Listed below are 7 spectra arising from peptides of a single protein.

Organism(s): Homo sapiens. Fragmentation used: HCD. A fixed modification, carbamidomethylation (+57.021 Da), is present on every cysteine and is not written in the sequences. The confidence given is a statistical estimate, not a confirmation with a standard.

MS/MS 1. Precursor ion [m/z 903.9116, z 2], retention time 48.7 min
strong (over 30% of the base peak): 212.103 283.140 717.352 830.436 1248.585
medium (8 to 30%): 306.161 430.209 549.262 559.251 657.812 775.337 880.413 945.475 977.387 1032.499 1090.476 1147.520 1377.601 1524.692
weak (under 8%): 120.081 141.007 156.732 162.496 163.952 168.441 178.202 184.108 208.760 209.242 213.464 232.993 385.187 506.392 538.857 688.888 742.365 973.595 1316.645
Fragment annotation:
306.16 → y2
549.26 → y4
717.35 → y6
830.44 → y7
945.48 → y8
1032.50 → y9
1147.52 → y10
1248.59 → y11
1377.60 → y12
1524.69 → y13
212.10 → b2
283.14 → b3
430.21 → b4
559.25 → b5
775.34 → b7
977.39 → b9
1090.48 → b10
184.11 → a2
120.08 → imm F
Potential peptides:
1. PNAFETDSDLPAGWMR: 99%

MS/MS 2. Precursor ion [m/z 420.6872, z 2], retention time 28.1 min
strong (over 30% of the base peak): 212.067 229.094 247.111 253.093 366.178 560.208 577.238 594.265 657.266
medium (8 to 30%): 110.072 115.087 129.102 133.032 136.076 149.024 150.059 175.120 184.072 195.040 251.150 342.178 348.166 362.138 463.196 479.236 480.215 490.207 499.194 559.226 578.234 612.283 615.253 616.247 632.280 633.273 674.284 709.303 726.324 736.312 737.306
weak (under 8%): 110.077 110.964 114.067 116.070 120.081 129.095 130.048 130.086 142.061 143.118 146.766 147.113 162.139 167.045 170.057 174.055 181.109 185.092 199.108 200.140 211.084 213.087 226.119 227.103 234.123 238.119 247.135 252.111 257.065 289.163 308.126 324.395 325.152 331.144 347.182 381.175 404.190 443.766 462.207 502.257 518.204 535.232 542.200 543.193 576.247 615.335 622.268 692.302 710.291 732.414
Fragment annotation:
150.06 → y1
247.11 → y2
362.14 → y3
499.19 → y4
612.28 → y5
726.32 → y6
229.09 → b2
342.18 → b3
479.24 → b4
594.27 → b5
709.30 → y6-NH3
211.08 → b2-H2O
212.07 → b2-NH3
325.15 → b3-NH3
462.21 → b4-NH3
576.25 → b5-H2O
577.24 → b5-NH3
674.28 → b6-NH3
185.09 → int. DP-CO
213.09 → int. DP
251.15 → int. LH
253.09 → int. HD
366.18 → int. LHD
110.07 → imm H
Potential peptides:
1. NNLHDPM: 99%

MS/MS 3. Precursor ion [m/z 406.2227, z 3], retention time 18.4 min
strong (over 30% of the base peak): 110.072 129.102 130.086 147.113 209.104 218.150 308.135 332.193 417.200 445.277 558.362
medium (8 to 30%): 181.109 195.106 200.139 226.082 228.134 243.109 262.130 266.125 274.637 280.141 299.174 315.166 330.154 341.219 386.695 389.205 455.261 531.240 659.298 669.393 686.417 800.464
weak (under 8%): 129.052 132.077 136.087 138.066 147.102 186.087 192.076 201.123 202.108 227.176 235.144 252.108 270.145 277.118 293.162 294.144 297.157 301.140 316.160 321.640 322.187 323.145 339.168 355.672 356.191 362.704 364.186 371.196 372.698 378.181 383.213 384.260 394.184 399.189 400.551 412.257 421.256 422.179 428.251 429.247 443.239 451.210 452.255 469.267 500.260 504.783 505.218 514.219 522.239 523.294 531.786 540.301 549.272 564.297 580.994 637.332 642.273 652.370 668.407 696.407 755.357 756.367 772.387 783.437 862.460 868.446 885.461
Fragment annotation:
147.11 → y1
218.15 → y2
332.19 → y3
445.28 → y4
558.36 → y5
686.42 → y6
800.46 → y7
469.27 → y8^2+
504.78 → y9^2+
540.30 → y10^2+
209.10 → b2
280.14 → b3
417.20 → b4
531.24 → b5
266.13 → b5^2+
659.30 → b6
330.15 → b6^2+
772.39 → b7
386.70 → b7^2+
885.46 → b8
443.24 → b8^2+
500.26 → b9^2+
129.10 → y1-H2O
130.09 → y1-NH3
200.14 → y2-H2O
201.12 → y2-NH3
315.17 → y3-NH3
428.25 → y4-NH3
669.39 → y6-NH3
783.44 → y7-NH3
531.79 → y10-NH3^2+
262.13 → b3-H2O
399.19 → b4-H2O
514.22 → b5-NH3
642.27 → b6-NH3
321.64 → b6-NH3^2+
755.36 → b7-NH3
378.18 → b7-NH3^2+
868.45 → b8-NH3
181.11 → a2
389.21 → a4
400.55 → prec-NH3^3+
186.09 → int. NA
227.18 → int. LL
228.13 → int. LN
243.11 → int. NQ
252.11 → int. HN
299.17 → int. LNA
323.15 → int. AHN
341.22 → int. LLN
356.19 → int. NQL
394.18 → int. AAHN
412.26 → int. LLNA
110.07 → imm H
Potential peptides:
1. HAAHNQLLNAK: 99%

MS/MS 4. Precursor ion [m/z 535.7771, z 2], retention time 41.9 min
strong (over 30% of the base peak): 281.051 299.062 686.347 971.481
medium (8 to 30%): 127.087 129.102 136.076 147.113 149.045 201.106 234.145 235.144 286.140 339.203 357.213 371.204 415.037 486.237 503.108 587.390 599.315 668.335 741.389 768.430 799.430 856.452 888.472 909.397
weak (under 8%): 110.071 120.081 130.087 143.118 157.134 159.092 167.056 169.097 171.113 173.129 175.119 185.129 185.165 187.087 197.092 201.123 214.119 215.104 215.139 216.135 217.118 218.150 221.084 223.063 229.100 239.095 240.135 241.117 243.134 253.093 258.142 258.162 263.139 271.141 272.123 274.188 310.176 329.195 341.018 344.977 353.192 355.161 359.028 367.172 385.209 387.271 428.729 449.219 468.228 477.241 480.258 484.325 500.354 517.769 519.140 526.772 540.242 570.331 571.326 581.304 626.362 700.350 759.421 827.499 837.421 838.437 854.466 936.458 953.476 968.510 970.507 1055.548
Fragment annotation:
147.11 → y1
234.15 → y2
371.20 → y3
599.32 → y5
686.35 → y6
799.43 → y7
856.45 → y8
428.73 → y8^2+
971.48 → y9
215.10 → b2
272.12 → b3
385.21 → b4
700.35 → b7
129.10 → y1-H2O
130.09 → y1-NH3
216.14 → y2-H2O
217.12 → y2-NH3
353.19 → y3-H2O
581.30 → y5-H2O
668.34 → y6-H2O
838.44 → y8-H2O
953.48 → y9-H2O
477.24 → y9-H2O^2+
197.09 → b2-H2O
357.21 → a4
526.77 → prec-H2O^2+
286.14 → int. N[+0.9840]GL
110.07 → imm H
Potential peptides:
1. VN[+0.9840]GLSLDHSK: 99%

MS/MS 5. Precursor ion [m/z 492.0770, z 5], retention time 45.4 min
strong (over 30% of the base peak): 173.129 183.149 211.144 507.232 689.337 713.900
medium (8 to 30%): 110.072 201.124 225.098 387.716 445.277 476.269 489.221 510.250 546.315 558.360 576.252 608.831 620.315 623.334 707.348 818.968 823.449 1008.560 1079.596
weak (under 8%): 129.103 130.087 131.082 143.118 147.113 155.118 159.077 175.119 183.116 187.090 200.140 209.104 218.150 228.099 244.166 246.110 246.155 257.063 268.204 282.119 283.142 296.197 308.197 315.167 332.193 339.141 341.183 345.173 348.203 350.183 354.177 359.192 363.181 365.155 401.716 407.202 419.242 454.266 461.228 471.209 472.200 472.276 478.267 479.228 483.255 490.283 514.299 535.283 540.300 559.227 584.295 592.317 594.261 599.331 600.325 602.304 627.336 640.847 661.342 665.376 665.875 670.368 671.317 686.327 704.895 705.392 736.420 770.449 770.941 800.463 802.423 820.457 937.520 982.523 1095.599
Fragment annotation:
147.11 → y1
218.15 → y2
332.19 → y3
445.28 → y4
558.36 → y5
800.46 → y7
937.52 → y8
1008.56 → y9
1079.60 → y10
540.30 → y10^2+
608.83 → y11^2+
665.38 → y12^2+
713.90 → y13^2+
476.27 → y13^3+
770.45 → y14^2+
818.97 → y15^2+
546.32 → y15^3+
225.10 → b2
282.12 → b3
339.14 → b4
507.23 → b6
620.32 → b7
707.35 → b8
354.18 → b8^2+
129.10 → y1-H2O
130.09 → y1-NH3
200.14 → y2-H2O
201.12 → y2-NH3
315.17 → y3-NH3
705.39 → y13-NH3^2+
489.22 → b6-H2O
602.30 → b7-H2O
689.34 → b8-H2O
345.17 → b8-H2O^2+
802.42 → b9-H2O
401.72 → b9-H2O^2+
592.32 → a7
183.15 → int. LP-CO
209.10 → int. HA
211.14 → int. LP
283.14 → int. GGPA
308.20 → int. PLP
348.20 → int. PLH
419.24 → int. PLHA
627.34 → int. PLHAAH
110.07 → imm H
665.88 → y12^2+ M+1
Potential peptides:
1. SHGGPALSLPLPLHAAHNQLLNAK: 99%

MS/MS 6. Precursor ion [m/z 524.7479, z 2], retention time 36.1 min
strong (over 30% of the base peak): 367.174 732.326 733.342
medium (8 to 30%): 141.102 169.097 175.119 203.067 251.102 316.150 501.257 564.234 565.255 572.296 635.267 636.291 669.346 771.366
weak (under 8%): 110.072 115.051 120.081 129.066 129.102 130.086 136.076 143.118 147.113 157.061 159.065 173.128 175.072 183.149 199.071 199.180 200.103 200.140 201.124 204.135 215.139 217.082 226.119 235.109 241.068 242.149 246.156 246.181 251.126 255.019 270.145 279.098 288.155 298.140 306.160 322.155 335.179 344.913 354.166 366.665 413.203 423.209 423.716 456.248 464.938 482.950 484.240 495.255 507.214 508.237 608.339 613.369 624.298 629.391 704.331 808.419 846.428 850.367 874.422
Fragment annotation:
175.12 → y1
322.16 → y2
508.24 → y3
565.26 → y4
636.29 → y5
733.34 → y6
367.17 → y6^2+
846.43 → y7
423.72 → y7^2+
203.07 → b2
316.15 → b3
413.20 → b4
484.24 → b5
501.26 → y4-CH4SO
572.30 → y5-CH4SO
669.35 → y6-CH4SO
335.18 → y6-CH4SO^2+
298.14 → b3-H2O
175.07 → a2
288.16 → a3
456.25 → a5
129.07 → int. AG
141.10 → int. PA-CO
169.10 → int. PA
226.12 → int. PAG
Potential peptides:
1. SDLPAGWM[+15.9949]R: 99%

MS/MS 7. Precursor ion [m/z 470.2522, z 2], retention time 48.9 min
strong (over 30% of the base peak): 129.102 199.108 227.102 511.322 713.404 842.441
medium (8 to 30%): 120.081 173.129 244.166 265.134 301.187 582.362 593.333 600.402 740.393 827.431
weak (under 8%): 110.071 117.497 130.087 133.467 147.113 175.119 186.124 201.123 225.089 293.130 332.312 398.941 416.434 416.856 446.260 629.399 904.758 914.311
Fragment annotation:
147.11 → y1
244.17 → y2
301.19 → y3
511.32 → y5
582.36 → y6
713.40 → y7
842.44 → y8
227.10 → b2
129.10 → y1-H2O
130.09 → y1-NH3
199.11 → a2
Potential peptides:
1. PEMAPLGPK: 99%

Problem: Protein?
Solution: Amyloid beta precursor protein binding family B member 1 (APBB1, O00213).

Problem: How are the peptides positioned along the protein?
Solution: SHGGPALSLPLPLHAAHNQLLNAK (16-39), HAAHNQLLNAK (29-39), PEMAPLGPK (103-111), PNAFETDSDLPAGWMR (246-261), SDLPAGWMR (253-261), NNLHDPM (406-412), VNGLSLDHSK (513-522).

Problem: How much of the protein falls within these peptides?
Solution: 66 of the 710 residues, or 9%.